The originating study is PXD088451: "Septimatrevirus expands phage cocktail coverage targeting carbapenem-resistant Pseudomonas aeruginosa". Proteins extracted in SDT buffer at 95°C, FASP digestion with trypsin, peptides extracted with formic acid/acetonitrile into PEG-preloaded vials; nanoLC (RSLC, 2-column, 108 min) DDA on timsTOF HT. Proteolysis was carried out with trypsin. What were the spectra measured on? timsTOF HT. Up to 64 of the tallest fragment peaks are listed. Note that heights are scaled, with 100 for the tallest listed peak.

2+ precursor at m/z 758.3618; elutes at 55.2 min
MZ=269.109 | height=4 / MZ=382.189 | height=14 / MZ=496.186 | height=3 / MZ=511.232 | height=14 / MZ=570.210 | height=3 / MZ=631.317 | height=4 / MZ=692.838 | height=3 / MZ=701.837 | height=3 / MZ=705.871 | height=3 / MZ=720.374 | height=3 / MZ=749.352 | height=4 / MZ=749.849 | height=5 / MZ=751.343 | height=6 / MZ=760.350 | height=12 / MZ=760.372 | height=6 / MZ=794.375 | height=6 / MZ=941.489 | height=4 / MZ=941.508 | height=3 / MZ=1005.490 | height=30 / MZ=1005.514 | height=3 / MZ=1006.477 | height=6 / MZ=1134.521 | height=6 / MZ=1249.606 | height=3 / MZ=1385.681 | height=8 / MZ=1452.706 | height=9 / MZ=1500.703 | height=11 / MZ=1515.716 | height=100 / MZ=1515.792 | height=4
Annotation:
prec 1515.716
y9 1005.490
b4 511.232
b3 382.189
y10 1134.521
prec-NH3^2 749.849
b2 269.109
y9-CH4SO 941.489
prec-H2O^2 749.352
y12^2 692.838
y6 720.374
Peptide call: MHLEPGMSLPM[Oxidation]TR, probability 0.80 or MHLEPGM[Oxidation]SLPMTR, probability 0.05
The fragments leave the site open.
Precursor neutral mass: 1514.709 Da